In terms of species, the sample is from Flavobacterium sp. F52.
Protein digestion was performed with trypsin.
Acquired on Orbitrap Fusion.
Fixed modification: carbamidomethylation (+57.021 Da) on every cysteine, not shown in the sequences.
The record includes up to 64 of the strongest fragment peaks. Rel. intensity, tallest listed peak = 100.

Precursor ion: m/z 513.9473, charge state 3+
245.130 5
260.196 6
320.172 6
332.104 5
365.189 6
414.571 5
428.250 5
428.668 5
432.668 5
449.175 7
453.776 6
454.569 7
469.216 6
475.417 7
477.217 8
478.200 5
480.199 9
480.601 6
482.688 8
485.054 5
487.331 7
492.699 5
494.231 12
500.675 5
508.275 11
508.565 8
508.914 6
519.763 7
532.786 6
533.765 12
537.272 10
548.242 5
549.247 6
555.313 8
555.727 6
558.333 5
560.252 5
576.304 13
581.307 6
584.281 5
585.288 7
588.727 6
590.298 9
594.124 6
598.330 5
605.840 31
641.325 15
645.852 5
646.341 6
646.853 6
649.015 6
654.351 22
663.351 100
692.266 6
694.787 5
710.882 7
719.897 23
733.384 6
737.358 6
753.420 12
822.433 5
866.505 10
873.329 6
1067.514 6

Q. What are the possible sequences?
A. TLDTDKIEHNILK (99%)

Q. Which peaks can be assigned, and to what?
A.
- y2, 260.196
- int HNI, 365.189
- int IEHN, 494.231
- precursor-NH3+++, 508.275
- y9++, 555.313
- b10++, 584.281
- y10++, 605.840
- y11-H2O++, 654.351
- y11++, 663.351
- y12-H2O++, 710.882
- y12++, 719.897
- y6, 753.420
- y7, 866.505

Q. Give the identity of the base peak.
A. What appears at m/z 663.351 is y11++, namely the last 11 residues (DTDKIEHNILK), charge 2+.